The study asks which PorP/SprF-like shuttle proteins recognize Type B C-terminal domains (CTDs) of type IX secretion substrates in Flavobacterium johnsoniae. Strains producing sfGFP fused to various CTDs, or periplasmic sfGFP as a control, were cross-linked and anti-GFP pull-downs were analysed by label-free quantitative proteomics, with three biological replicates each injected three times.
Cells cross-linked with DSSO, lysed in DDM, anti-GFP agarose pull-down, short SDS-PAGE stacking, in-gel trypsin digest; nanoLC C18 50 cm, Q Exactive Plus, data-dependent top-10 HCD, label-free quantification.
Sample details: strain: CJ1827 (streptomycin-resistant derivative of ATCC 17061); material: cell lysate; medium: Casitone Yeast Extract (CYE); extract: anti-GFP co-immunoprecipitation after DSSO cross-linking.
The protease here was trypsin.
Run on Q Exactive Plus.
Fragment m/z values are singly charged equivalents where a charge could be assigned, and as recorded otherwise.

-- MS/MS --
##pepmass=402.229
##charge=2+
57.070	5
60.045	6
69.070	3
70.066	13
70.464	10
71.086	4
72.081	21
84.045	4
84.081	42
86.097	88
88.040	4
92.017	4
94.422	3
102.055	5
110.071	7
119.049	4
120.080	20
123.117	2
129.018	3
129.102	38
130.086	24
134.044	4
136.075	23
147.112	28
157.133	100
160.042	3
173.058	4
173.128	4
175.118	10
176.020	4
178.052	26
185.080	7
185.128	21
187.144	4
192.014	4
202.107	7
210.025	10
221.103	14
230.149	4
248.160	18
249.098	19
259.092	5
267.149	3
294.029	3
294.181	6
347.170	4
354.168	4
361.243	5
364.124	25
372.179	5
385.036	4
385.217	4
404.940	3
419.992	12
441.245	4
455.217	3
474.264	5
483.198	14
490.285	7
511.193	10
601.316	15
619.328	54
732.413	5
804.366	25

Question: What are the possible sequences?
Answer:
#1 AIEELTK (almost certain)

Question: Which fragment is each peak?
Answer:
y1 147.112
y2 248.160
y3 361.243
y4 490.285
y5 619.328
y6 732.413
b2 185.128
y1-H2O 129.102
y1-NH3 130.086
y2-H2O 230.149
y5-H2O 601.316
a2 157.133
int EE 259.092
imm E-H2O 84.045
imm K-NH3 84.081
imm L/I 86.097
imm E 102.055

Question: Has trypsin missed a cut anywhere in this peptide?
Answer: Missed cleavages: none.

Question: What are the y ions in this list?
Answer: y1, y2, y3, y4, y5 and y6.